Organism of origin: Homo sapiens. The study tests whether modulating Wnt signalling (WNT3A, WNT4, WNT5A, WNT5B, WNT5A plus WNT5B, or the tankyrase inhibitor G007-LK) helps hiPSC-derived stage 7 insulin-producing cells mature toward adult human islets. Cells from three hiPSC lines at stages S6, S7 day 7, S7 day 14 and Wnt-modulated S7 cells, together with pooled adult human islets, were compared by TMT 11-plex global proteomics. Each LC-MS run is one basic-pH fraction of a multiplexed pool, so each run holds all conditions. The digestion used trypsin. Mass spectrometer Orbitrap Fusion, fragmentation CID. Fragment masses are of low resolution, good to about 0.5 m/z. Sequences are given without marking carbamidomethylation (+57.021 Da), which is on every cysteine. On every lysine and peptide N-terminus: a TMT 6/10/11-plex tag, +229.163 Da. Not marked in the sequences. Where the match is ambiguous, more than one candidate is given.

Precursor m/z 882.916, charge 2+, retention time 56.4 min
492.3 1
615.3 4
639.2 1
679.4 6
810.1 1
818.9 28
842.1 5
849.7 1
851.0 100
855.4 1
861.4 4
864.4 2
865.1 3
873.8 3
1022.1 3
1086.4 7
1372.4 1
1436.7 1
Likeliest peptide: VYFGM(+15.99)QDGSVNM(+15.99)R
Chance of being right: 0.90
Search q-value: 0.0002 | Source protein: Ribose-5-phosphate isomerase (RPIA, P49247) | Protein positions: 294-306 | Organism: Homo sapiens | Measured neutral mass: 1763.817 Da
Fragment assignments: b2+ 492.3, y6+ 679.4, parent-H2O++ 873.8, b7+ 1086.4